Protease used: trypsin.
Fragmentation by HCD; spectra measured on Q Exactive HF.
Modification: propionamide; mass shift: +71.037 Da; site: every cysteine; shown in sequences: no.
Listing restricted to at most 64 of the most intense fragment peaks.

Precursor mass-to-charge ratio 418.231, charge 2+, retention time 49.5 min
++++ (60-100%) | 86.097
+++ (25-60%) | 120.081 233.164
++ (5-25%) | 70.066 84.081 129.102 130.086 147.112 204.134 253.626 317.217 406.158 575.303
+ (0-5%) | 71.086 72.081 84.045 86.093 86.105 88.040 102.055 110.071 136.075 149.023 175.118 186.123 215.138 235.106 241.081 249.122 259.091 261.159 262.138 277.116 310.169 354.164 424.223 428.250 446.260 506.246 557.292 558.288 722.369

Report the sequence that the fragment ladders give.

The 2+ precursor ion, m/z 418.231, has neutral mass 834.447 Da.

In the y series, reading runs from the C-terminus and begins at water plus a proton (19.018):
y1 147.112: +128.094 = K
y2 204.134: +57.022 = G
y3 317.217: +113.083 = L/I
y4 446.260: +129.043 = E
y5 575.303: +129.043 = E
y6 722.369: +147.066 = F
Interval from the last y ion to the full peptide (MH+): 113.09 = L/I

The peptide matched here is LFEELGK; its mass is calculated as 834.449 Da. The ladders do not distinguish L from I.

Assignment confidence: 0.99
Fragment assignments: imm. E-H2O (84.045), imm. K-NH3 (84.081), imm. L/I (86.097), imm. E (102.055), imm. F (120.081), y1-H2O (129.102), y1-NH3 (130.086), y1 (147.112), y2-H2O (186.123), y2 (204.134), a2 (233.164), int EE-H2O (241.081), int FE-CO (249.122), int EE (259.091), b2 (261.159), int FE (277.116), y3 (317.217), int FEE (406.158), y4-H2O (428.250), y4 (446.260), y5-H2O (557.292), y5 (575.303), y6 (722.369)